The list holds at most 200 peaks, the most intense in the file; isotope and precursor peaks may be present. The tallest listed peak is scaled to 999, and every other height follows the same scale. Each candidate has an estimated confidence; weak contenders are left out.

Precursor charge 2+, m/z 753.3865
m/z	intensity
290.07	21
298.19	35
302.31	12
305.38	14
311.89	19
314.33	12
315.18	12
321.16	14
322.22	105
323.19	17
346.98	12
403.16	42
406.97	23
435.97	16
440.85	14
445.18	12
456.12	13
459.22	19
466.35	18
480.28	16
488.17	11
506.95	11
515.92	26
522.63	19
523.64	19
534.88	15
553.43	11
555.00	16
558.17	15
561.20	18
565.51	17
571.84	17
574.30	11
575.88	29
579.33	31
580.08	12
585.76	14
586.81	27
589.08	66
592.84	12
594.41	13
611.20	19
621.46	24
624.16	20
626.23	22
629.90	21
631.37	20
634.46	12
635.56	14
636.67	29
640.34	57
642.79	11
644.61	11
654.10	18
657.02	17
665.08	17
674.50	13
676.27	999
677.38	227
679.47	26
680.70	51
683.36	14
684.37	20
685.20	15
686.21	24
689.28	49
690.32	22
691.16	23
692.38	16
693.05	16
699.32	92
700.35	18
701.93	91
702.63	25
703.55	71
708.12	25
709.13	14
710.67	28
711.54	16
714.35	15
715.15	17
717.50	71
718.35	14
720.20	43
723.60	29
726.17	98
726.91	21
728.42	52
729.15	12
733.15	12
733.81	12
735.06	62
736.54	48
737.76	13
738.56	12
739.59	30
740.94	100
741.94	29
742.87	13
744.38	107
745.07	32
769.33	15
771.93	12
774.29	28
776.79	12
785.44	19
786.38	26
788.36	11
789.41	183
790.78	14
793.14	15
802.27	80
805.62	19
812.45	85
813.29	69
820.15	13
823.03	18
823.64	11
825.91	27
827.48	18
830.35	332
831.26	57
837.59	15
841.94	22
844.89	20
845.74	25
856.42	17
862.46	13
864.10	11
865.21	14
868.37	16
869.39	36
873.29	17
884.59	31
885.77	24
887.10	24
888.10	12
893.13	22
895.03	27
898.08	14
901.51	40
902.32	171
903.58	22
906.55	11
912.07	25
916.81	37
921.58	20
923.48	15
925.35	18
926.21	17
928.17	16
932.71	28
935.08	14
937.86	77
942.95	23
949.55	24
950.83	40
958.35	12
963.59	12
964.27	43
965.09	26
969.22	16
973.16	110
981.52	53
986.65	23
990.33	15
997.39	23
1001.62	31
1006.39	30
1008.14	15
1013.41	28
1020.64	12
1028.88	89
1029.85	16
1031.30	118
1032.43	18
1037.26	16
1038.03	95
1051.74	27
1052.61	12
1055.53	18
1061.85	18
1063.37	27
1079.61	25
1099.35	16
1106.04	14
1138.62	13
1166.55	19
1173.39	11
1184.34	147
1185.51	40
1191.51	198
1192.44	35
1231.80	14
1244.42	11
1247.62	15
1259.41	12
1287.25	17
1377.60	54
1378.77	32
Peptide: KWC[+57.0215]ELIPGAEFR 99%
Precursor mass error: +5.8 ppm
Backbone bonds with an ion: 8 of 11
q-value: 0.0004
From protein: Translation initiation factor eIF2 assembly protein (CDC123, O75794)
Location: 168-179
Species: Homo sapiens
Order taken from the database: G8-E10, F11-R12
Marked peaks: 676.27 (y_6); 830.35 (b_6); 677.38 (y_6 13C); 1191.51 (y_10); 789.41 (y_7); 902.32 (y_8); 1184.34 (b_10); 1031.30 (y_9); 744.38 (prec-H2O(2+)); 322.22 (y_2); 699.32 (b_5-H2O); 812.45 (b_6-H2O); 802.27 (a_6); 831.26 (b_6 13C); 1377.60 (y_11); 1185.51 (b_10 13C); 298.19 (b_2-NH3); 1192.44 (y_10 13C); 1378.77 (y_11 13C); 579.33 (y_5); 1013.41 (y_9-H2O); 1032.43 (y_9 13C); 700.35 (b_5-H2O 13C)

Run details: Taxonomy: Homo sapiens. SILAC-labelled cell lysates (SW480 light, SW620 heavy) mixed, digested, separated by strong cation exchange fractionation followed by reversed-phase nanoLC-MS/MS with CID on an LTQ Orbitrap Velos. The sample: material: cultured cells; health: colorectal cancer; mixed cell lines: SW480 (non-metastatic) and SW620 (metastatic). Peptides were generated by digestion with trypsin. The measurements were made on LTQ Orbitrap Velos. Fragments were measured at unit resolution, so match them within 0.5 m/z.